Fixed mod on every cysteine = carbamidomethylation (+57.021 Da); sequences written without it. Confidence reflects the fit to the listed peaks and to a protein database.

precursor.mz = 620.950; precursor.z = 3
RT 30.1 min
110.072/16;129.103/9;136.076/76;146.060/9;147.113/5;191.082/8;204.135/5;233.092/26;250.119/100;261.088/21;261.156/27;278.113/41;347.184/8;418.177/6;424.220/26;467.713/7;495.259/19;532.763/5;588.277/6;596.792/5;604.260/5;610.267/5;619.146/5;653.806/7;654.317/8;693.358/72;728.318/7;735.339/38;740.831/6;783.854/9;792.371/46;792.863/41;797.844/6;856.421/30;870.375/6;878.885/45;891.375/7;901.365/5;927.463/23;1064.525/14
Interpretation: NYNYNQHAYPTAYGGK 99%
Share of listed intensity explained: 75%
Protein: Dermokine (DMKN, Q6E0U4)
Precursor neutral mass: 1859.828 Da
Peaks accounted for: imm(H) at 110.07, y1-H2O at 129.10, imm(Y) at 136.08, y1 at 147.11, y2 at 204.14, a2 at 250.12, b2-NH3 at 261.09, y3 at 261.16, b2 at 278.11, y7(2+) at 347.18, y4 at 424.22, y5 at 495.26, y10(2+) at 532.76, y11-NH3(2+) at 588.28, y11(2+) at 596.79, y12(2+) at 653.81, y7 at 693.36, y13(2+) at 735.34, y14-NH3(2+) at 783.85, y14(2+) at 792.37, y8 at 856.42, y9 at 927.46, y10 at 1064.53

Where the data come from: The analysed material came from Homo sapiens. Fragmentation mode: HCD.